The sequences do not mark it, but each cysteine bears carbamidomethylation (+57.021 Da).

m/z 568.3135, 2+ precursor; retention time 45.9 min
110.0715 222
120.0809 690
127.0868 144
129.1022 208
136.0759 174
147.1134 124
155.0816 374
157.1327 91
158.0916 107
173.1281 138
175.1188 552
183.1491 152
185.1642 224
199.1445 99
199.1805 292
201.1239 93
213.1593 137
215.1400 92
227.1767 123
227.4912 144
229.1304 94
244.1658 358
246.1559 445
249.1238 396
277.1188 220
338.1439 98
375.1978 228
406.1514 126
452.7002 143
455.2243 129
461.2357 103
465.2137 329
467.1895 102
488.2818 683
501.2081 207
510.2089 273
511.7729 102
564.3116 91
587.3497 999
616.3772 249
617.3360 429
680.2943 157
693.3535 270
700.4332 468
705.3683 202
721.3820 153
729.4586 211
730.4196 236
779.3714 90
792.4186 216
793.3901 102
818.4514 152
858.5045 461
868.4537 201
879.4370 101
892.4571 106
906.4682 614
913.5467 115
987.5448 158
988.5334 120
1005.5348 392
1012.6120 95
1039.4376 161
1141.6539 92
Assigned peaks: [(175.12, "y1 +R"), (616.38, "y5"), (729.46, "y6 +L"), (858.50, "y7 +E"), (987.54, "y8 +E"), (277.12, "b2 +FE"), (158.09, "y1-NH3"), (249.12, "a2"), (120.08, "imm(F)")]
Interpretation: FEELTNLIR via the M+1 peak (confidence 85%)
Elemental formula: C51H83N13O16
Theoretical neutral mass: 1133.6081 Da
Explained intensity: 20%
Neutral mass: 1134.612 Da (M+1 peak)
Order not shown by the fragments: T5-I8
Probable second peptide in the scan: LLAEHEVNVLVLEAR (3+), giving b2 227.18, y2 246.16, y3 375.20, y4 488.28, b5 564.31, y5 587.35, b6 693.35, y6 700.43, b8 906.47, y8 913.55, b9 1005.53, y9 1012.61, y10 1141.65

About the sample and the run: The sample was obtained from Bos taurus. Recorded for this sample: strain: Holstein; material: rumen epithelium. Cleavage enzyme: trypsin. The peptide ions were fragmented by HCD; the mass spectrometer was Q Exactive HF.